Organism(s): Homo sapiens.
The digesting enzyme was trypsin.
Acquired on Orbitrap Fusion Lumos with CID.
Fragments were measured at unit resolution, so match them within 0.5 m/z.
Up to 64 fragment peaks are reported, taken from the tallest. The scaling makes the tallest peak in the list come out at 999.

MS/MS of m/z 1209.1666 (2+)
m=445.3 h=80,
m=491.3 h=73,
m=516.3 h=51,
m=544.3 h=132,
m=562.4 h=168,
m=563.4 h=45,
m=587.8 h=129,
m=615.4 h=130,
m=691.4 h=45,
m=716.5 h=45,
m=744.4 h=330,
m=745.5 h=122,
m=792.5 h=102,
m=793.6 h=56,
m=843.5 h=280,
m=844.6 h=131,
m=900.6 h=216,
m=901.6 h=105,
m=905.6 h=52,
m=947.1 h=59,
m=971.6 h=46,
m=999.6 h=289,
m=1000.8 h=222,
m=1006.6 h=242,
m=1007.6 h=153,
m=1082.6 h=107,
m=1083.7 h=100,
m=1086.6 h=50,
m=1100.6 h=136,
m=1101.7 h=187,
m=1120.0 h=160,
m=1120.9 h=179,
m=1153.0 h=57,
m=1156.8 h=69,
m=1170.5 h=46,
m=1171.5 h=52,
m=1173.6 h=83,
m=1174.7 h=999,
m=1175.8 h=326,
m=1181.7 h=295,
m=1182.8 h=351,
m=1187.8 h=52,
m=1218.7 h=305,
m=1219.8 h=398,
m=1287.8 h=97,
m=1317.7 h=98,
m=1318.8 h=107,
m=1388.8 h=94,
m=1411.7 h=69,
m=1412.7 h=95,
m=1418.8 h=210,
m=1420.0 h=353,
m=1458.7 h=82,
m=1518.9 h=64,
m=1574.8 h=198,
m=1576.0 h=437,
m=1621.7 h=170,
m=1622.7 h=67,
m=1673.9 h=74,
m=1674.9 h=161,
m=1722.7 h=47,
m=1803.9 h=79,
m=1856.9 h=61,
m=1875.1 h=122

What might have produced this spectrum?
(tmt)-SAGVAEVGVTVPDTITEWK(tmt)
Estimated probability: 0.99

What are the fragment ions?
- y2+, 562.4
- y3+, 691.4
- y4+, 792.5
- y5+, 905.6
- y6+, 1006.6
- y8+, 1218.7
- y9+, 1317.7
- y10+, 1418.8
- y12+, 1574.8
- y13+, 1673.9
- b3+, 445.3
- b4+, 544.3
- b5+, 615.4
- b6+, 744.4
- b7+, 843.5
- b8+, 900.6
- b9+, 999.6
- b10+, 1100.6
- b13+, 1411.7
- y15-NH3+, 1856.9
- b10-H2O+, 1082.6
- b11-H2O+, 1181.7
- a4+, 516.3
- a6+, 716.5
- a9+, 971.6
- y2+ 13C, 563.4
- b6+ 13C, 745.5
- y4+ 13C, 793.6
- b7+ 13C, 844.6
- b8+ 13C, 901.6
- b9+ 13C, 1000.8
- y6+ 13C, 1007.6

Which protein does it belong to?
Alpha-2-macroglobulin (A2M, P01023), residues 748 to 766.

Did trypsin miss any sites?
Missed cleavages: none.

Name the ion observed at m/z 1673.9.
m/z 1673.9 is assigned as y13+, that is, the last 13 residues (VGVTVPDTITEWK), charge 1+.